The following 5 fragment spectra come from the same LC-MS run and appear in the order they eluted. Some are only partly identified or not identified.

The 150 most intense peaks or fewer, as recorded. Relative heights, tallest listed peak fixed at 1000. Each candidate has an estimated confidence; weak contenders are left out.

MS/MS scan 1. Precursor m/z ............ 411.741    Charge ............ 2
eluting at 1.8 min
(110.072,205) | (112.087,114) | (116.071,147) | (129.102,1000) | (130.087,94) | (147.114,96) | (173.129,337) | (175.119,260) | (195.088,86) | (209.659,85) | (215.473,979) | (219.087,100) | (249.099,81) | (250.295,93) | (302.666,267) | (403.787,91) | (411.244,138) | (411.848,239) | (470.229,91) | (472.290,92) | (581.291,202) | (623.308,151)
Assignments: nothing assigned
Assignment: unassigned
Measured neutral mass: 821.467 Da

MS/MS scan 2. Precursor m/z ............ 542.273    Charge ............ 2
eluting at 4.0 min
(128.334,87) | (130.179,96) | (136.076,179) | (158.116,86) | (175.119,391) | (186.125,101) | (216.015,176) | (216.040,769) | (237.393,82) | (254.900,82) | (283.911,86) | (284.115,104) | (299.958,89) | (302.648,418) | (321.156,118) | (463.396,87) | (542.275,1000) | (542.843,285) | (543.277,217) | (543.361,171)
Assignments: nothing assigned
Assignment: unidentified
Measured neutral mass: 1082.531 Da

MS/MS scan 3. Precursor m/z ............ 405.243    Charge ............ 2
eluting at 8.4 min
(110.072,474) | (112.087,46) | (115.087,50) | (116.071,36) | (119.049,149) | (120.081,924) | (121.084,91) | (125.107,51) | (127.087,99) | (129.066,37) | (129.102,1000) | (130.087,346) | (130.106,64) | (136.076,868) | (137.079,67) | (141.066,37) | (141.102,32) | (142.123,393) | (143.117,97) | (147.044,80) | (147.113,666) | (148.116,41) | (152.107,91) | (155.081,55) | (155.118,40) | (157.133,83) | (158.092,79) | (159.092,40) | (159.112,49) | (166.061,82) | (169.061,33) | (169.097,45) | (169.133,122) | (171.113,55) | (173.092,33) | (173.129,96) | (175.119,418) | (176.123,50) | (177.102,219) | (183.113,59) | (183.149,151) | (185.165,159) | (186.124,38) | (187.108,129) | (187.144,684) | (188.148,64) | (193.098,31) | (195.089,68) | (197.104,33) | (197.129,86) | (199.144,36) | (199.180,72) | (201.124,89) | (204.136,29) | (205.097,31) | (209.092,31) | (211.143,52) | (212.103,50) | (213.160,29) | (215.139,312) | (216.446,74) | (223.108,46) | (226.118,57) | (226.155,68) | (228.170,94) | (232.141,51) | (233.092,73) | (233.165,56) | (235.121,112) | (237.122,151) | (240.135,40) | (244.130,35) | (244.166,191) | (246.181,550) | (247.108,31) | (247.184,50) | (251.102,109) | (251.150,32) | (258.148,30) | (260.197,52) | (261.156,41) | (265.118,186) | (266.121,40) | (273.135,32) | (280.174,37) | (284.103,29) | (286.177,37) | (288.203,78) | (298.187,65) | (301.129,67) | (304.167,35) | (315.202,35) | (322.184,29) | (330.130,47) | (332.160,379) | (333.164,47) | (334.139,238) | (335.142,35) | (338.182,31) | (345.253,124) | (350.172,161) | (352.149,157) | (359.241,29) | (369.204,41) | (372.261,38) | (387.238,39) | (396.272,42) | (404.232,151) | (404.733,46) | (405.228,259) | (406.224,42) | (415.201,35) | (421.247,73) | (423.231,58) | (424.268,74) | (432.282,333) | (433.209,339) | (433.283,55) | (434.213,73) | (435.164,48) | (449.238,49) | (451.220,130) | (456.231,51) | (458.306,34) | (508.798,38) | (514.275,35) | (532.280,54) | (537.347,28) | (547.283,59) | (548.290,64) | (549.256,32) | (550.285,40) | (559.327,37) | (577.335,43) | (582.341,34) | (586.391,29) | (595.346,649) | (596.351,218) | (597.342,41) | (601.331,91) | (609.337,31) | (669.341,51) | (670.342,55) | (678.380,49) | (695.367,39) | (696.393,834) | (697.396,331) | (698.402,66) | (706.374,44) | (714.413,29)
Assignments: y1 +K (147.113) | y2 +V (246.181) | y3 +V (345.253) | y4 +S (432.282) | y5 +Y (595.346) | y6 +T (696.393) | b2 +IT (215.139) | y1-H2O (129.102) | y1-NH3 (130.087) | y2-H2O (228.170) | y5-H2O (577.335) | y6-H2O (678.380) | b2-H2O (197.129) | a2 (187.144) | SVV internal (286.177) | YSV-H2O internal (332.160) | TYS-H2O internal (334.139) | YSV internal (350.172) | TYS internal (352.149) | YSVV internal (449.238) | TYSV internal (451.220) | Imm-Y (136.076) | y1-H2O iso1 (130.106) | Imm-Y iso1 (137.079) | y1 iso1 (148.116) | a2 iso1 (188.148) | y2 iso1 (247.184) | YSV-H2O internal iso1 (333.164) | TYS-H2O internal iso1 (335.142) | y4 iso1 (433.283) | y5 iso1 (596.351) | y6 iso1 (697.396) | y6 iso2 (698.402)
Assignment: ITYSVVK 95%
Molecular formula: C38H64N8O11
Share of listed intensity explained: 48%
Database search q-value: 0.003
Protein's organism: Brachypodium distachyon
Measured neutral mass: 808.471 Da

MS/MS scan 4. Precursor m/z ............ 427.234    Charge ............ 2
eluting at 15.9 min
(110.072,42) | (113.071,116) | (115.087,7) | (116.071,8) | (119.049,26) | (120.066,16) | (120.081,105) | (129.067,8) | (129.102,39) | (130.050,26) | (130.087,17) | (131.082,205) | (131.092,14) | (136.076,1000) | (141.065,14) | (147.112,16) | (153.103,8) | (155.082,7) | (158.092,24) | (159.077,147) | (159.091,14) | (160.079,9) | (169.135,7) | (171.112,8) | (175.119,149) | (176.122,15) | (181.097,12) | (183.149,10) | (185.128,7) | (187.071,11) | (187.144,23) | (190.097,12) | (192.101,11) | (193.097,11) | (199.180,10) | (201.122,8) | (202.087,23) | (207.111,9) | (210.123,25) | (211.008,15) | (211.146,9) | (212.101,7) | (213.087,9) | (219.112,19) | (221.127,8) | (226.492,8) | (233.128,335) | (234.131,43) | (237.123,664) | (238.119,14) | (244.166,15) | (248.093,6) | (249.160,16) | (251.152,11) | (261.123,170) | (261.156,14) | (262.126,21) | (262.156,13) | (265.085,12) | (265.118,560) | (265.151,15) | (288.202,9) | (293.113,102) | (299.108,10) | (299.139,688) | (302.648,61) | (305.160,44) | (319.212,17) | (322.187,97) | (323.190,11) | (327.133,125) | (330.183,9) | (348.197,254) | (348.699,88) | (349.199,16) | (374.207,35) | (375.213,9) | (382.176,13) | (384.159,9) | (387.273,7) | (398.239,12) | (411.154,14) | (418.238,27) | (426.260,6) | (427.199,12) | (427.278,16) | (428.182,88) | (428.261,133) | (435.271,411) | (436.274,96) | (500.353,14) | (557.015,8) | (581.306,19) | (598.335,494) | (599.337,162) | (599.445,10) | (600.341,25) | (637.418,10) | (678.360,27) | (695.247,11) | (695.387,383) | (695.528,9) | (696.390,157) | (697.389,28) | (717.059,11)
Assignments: y1 +R (175.119) | y2 +F (322.187) | y3 +I (435.271) | y4 +Y (598.335) | y5 +P (695.387) | y5++ (348.197) | b2 +GT (159.077) | y1-NH3 (158.092) | y2-NH3 (305.160) | y4-NH3 (581.306) | y5-NH3 (678.360) | b2-H2O (141.065) | b3-H2O (238.119) | a2 (131.082) | PY-CO internal (233.128) | PY internal (261.123) | PYI internal (374.207) | Imm-F (120.081) | Imm-Y (136.076) | b2 iso1 (160.079) | y1 iso1 (176.122) | PY-CO internal iso1 (234.131) | PY internal iso1 (262.126) | y2 iso1 (323.190) | y5++ iso1 (348.699) | y5++ iso2 (349.199) | PYI internal iso1 (375.213) | y3 iso1 (436.274) | y4 iso1 (599.337) | y4 iso2 (600.341) | y5 iso1 (696.390) | y5 iso2 (697.389)
Assignment: GTPYIFR 90%
Molecular formula: C41H60N10O10
Share of listed intensity explained: 58%
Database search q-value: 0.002
Protein's organism: Brachypodium distachyon
Measured neutral mass: 852.453 Da

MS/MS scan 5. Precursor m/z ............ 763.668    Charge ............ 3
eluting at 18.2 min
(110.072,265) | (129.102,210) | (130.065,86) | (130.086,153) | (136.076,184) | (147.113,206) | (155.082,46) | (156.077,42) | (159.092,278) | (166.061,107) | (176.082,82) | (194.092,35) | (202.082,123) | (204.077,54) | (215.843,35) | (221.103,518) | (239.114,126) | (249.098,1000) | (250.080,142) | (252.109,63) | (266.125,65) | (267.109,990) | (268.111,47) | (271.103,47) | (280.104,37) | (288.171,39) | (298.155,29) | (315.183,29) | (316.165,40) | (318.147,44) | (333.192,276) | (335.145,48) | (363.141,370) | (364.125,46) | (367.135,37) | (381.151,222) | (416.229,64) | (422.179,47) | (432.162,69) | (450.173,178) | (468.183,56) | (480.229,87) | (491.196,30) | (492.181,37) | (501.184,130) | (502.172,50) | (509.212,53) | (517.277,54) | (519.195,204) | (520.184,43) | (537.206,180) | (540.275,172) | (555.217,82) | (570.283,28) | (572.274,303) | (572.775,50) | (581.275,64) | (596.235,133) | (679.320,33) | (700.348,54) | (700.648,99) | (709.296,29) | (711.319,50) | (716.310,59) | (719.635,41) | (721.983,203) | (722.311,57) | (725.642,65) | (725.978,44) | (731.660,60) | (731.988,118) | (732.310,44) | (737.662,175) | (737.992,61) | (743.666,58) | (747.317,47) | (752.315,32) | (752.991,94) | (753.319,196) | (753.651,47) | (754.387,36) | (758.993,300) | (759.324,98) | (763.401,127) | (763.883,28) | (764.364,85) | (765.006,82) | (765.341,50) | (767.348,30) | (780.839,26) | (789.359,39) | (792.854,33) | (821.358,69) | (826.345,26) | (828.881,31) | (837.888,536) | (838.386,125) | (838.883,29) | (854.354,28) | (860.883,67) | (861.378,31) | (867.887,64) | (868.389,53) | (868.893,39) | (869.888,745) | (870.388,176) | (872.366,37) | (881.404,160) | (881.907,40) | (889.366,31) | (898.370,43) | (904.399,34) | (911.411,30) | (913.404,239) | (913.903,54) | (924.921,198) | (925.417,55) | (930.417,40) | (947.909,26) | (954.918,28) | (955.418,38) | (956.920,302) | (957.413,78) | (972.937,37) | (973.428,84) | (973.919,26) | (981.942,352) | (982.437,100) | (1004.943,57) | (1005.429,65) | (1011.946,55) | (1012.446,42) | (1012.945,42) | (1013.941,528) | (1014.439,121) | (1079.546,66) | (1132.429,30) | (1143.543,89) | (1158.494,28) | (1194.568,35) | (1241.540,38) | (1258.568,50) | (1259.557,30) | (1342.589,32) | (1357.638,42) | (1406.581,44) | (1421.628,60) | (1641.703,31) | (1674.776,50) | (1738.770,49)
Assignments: nothing assigned
Assignment: no reliable match
Measured neutral mass: 2287.982 Da

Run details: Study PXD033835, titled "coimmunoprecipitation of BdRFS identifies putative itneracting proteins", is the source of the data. The sample is from Brachypodium distachyon. The sample: material: leaf; health: healthy; extract: co-immunoprecipitation eluate, in-gel trypsin digest. Proteins were subjected to digestion with trypsin. These are HCD spectra acquired on Q Exactive HF.